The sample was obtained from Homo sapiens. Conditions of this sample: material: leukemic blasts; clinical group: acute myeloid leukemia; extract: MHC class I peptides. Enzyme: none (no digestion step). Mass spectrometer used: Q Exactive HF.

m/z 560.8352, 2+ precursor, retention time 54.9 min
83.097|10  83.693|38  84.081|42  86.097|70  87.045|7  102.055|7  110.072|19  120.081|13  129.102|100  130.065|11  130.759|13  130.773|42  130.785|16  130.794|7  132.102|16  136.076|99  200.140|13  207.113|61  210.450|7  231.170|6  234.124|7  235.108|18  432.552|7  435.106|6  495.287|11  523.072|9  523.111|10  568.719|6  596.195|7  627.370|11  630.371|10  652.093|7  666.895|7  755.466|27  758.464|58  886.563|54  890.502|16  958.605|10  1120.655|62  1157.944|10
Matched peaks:
m/z 132.102: y1 +L
m/z 231.170: y2 +V
m/z 630.371: y5 +RGW
m/z 758.464: y6 +K
m/z 886.563: y7 +K
m/z 235.108: b2 +YA
m/z 890.502: b7
m/z 495.287: b8^2+ +V
m/z 207.113: a2
m/z 1120.655: prec
m/z 200.140: int. AK
m/z 84.081: K-17 immonium
m/z 86.097: L/I immonium
m/z 136.076: Y immonium
Peptide: YAKKRGWVL (confidence 99%)
Monoisotopic mass: 1119.6553 Da | Precursor error: +0.5 ppm | Explained intensity: 57% | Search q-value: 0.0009 | Protein: 26S proteasome non-ATPase regulatory subunit 8 (PSMD8, P48556) | Species: Homo sapiens | Precursor neutral mass: 1119.656 Da | Stretches of unproven order: Y1-A2, R5-W7